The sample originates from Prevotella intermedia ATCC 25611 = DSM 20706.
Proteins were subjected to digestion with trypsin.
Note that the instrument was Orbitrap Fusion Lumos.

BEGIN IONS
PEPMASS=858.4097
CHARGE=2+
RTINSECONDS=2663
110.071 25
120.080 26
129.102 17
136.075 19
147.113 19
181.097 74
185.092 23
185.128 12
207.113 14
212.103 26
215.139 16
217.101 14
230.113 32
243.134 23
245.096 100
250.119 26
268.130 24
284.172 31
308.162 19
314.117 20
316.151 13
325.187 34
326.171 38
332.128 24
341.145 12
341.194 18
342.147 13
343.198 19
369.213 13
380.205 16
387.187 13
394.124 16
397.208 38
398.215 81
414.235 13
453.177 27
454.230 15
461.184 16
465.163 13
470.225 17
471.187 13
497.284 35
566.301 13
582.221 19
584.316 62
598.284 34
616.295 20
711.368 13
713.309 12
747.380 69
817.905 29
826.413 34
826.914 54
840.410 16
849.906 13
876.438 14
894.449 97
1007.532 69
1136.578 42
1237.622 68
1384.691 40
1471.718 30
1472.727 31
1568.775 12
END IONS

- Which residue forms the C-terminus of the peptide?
  Lysine, i.e. K.

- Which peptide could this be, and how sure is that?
  M[Oxidation]PSFTELFYSVGGHK
Reliability: 0.99
Competing matches: none found

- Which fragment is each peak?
  147.11 → y1
284.17 → y2
341.19 → y3
398.22 → y4
497.28 → y5
584.32 → y6
747.38 → y7
894.45 → y8
1007.53 → y9
1136.58 → y10
1237.62 → y11
1384.69 → y12
1471.72 → y13
1568.78 → y14
245.10 → b2
332.13 → b3
129.10 → y1-18
380.21 → y4-18
566.30 → y6-18
876.44 → y8-18
181.10 → b2-64
268.13 → b3-64
314.12 → b3-18
461.18 → b4-18
217.10 → a2
826.41 → prec-64^2
185.09 → internal PS
215.14 → internal EL-28
243.13 → internal EL
110.07 → immonium H
120.08 → immonium F
136.08 → immonium Y
826.91 → prec-64^2+i
1472.73 → y13+i

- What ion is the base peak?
  The peak at m/z 245.096 is the ion b2, which here means the first 2 residues (MP), charge 1+.